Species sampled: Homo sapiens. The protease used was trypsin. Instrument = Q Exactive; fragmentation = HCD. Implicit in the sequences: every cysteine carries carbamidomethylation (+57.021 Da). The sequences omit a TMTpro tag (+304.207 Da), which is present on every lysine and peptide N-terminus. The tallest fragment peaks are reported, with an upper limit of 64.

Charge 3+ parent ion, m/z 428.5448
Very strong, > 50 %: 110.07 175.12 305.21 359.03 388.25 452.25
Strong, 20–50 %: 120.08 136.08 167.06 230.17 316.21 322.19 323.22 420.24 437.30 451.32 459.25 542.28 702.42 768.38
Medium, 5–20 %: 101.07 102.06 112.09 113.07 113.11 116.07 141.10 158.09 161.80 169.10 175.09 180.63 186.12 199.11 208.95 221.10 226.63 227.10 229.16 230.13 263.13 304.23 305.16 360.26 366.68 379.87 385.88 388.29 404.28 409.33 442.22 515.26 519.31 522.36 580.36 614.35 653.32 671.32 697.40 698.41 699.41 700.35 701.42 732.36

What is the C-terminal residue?
Arginine, i.e. R.

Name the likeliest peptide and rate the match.
M(ox)PEM(ox)HFR
Match confidence: 98%

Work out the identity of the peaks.
110.07 imm H
305.21 tag ion
452.25 b1
175.12 y1
542.28 y4-64
459.25 y3
120.08 imm F
768.38 y6-64
322.19 y2
671.32 y5-64
158.09 y1-17
230.13 y3(2+)
614.35 b3-64
112.09 imm R-17
102.06 imm E
442.22 y3-17
305.16 y2-17